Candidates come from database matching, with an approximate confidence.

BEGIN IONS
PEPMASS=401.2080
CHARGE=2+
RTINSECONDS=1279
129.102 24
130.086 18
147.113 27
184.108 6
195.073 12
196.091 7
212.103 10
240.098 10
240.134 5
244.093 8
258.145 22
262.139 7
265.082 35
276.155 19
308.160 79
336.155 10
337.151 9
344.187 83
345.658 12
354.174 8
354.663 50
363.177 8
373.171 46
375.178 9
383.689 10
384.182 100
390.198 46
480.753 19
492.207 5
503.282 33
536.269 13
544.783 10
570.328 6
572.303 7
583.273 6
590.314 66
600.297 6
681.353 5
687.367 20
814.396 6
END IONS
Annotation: {"147.113": "y1+ +K", "276.155": "y2+ +E", "390.198": "y3+ +N", "503.282": "y4+ +I", "590.314": "y5+ +S", "687.367": "y6+ +P", "344.187": "y6++", "212.103": "b2+ +NP", "129.102": "y1-H2O+", "130.086": "y1-NH3+", "258.145": "y2-H2O+", "373.171": "y3-NH3+", "572.303": "y5-H2O+", "195.073": "b2-NH3+", "184.108": "a2+", "244.093": "internal NE"}
First choice: NPSINEK
Confidence: very high
Modifications: none
Formula: C33H56N10O13
Calculated monoisotopic mass: 800.4028 Da
Precursor mass error: -1.7 ppm
Share of listed intensity explained: 51%
Backbone bonds with an ion: 6 of 6
Precursor neutral mass: 800.401 Da
Stretches of unproven order: none

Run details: Organism of origin: Homo sapiens. The proteins underwent trypsin digestion. Fragmentation: HCD.